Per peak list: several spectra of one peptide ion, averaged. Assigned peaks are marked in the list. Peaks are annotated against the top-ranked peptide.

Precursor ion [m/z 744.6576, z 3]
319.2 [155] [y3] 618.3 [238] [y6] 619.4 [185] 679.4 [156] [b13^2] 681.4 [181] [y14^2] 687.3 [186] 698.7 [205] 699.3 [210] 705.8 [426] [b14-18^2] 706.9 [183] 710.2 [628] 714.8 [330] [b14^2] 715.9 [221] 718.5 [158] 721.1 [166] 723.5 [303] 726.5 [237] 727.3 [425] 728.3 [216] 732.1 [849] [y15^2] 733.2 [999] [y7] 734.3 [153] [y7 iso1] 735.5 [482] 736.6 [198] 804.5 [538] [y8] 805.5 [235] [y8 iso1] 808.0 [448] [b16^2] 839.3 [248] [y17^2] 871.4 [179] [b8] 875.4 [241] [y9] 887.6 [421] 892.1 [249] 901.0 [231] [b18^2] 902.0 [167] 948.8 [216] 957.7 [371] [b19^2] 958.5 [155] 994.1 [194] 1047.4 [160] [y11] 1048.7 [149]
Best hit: SC[+57.0215]HAVSQTQGEGDAADGEIGSR
Estimated confidence: probable
Modifications: carbamidomethylation on C2
Formula: C86H138N30O38S
Calculated monoisotopic mass: 2230.9509 Da
Stretches of unproven order: S1-V5, S6-Q7, Q9-E11, G12-D13, G17-E18, G20-R22

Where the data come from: Organism(s): Rattus norvegicus. Precursor fragmentation: CID. Expect fragment mass errors of up to 0.5 m/z.